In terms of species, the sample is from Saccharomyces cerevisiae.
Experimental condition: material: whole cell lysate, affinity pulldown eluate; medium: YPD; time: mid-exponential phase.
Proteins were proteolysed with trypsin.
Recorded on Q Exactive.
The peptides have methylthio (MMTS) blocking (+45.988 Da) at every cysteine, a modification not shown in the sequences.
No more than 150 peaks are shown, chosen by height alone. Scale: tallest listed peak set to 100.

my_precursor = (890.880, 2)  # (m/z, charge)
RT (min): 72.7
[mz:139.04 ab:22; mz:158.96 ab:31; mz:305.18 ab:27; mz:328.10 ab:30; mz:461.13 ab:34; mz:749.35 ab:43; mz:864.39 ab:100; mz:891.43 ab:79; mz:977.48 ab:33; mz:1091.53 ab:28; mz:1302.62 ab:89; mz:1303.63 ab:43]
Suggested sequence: ESM[+15.9949]DPNNLDTDLDSAK (confidence 0.90)
Elemental formula: C70H113N19O33S | Calculated mass: 1779.7469 Da | Intensity explained: 71% | Bonds covered: 6 of 15 | Protein match: ER-retained PMA1-suppressing protein 1 (EPS1, P40557) | Residues: 140-155 | Taxon: Saccharomyces cerevisiae
Assigned peaks: 305.18 [y3]; 461.13 [b4-H2O]; 749.35 [y7]; 864.39 [y8]; 977.48 [y9]; 1091.53 [y10]; 1302.62 [y12]; 1303.63 [y12 iso1]